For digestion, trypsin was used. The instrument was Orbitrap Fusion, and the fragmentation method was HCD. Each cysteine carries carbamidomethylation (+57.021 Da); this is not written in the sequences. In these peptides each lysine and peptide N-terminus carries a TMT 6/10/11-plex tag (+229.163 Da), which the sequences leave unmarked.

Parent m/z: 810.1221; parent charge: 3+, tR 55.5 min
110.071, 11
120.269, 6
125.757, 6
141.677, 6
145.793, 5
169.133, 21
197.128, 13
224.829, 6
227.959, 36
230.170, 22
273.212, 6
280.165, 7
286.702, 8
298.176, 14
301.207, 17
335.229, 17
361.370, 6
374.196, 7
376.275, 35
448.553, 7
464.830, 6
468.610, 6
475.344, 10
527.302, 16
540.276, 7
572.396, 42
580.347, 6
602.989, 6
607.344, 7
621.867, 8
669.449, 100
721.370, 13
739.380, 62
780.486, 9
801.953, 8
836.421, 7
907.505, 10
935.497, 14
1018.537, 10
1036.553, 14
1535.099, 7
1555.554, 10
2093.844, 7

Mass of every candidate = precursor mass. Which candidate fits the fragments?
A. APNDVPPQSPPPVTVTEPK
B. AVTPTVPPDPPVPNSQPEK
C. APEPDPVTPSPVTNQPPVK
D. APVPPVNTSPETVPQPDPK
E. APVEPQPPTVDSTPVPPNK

Chosen: C (APEPDPVTPSPVTNQPPVK).

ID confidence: near certain
Fragment annotation: 376.275 y1 | 475.344 y2 | 572.396 y3 | 286.702 y3^2 | 669.449 y4 | 335.229 y4^2 | 301.207 b1 | 527.302 b3 | 739.380 b5 | 935.497 b7 | 1036.553 b8 | 780.486 y5-17 | 721.370 b5-18 | 1018.537 b8-18 | 273.212 a1 | 907.505 a7 | 169.133 int PV-28 | 197.128 int PV | 280.165 int PVT-18 | 298.176 int PVT | 540.276 int PVTNQ | 230.170 cleaved tag